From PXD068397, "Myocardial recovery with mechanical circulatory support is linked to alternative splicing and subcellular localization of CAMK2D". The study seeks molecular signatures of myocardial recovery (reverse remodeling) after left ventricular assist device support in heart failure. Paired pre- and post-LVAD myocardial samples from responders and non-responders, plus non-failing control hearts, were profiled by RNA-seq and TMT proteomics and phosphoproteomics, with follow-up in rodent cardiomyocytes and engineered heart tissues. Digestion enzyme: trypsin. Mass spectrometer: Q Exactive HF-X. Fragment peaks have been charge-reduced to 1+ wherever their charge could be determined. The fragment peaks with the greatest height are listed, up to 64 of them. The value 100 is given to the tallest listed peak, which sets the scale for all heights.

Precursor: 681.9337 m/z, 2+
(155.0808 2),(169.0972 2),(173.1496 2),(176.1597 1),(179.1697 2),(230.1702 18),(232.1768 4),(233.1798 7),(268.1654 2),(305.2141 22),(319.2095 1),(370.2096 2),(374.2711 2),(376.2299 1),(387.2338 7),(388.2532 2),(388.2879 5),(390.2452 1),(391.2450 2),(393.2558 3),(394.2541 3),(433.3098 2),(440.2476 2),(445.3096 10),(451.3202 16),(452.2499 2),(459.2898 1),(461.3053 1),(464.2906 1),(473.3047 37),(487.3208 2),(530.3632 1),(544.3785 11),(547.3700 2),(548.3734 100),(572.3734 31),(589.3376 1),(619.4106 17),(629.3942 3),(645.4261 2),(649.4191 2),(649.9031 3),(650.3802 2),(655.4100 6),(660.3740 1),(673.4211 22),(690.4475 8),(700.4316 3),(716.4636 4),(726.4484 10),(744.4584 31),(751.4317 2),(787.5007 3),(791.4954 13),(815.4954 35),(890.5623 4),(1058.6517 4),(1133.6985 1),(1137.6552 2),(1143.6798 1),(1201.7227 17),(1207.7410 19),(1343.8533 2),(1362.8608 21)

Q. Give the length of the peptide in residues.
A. It contains 8 residues.

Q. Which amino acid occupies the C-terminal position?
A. K (lysine).

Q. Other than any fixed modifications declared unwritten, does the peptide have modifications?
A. Yes. To be listed: a TMTpro tag on the N-terminus and a TMTpro tag on K8.

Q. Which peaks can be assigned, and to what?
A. y1+ at 451.3202, y2+ at 548.3734, y3+ at 619.4106, y4+ at 690.4475, y5+ at 791.4954, y6+ at 890.5623, b2+ at 473.3047, b3+ at 572.3734, b4+ at 673.4211, b5+ at 744.4584, b6+ at 815.4954, y1-H2O+ at 433.3098, y2-H2O+ at 530.3632, b4-H2O+ at 655.4100, b5-H2O+ at 726.4484, a1+ at 374.2711, a2+ at 445.3096, a3+ at 544.3785, a4+ at 645.4261, a5+ at 716.4636, a6+ at 787.5007, parent+ at 1362.8608, int AP at 169.0972, intact tag at 305.2141

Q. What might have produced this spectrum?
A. (tmtpro)-PAVTAAPK(tmtpro) 0.99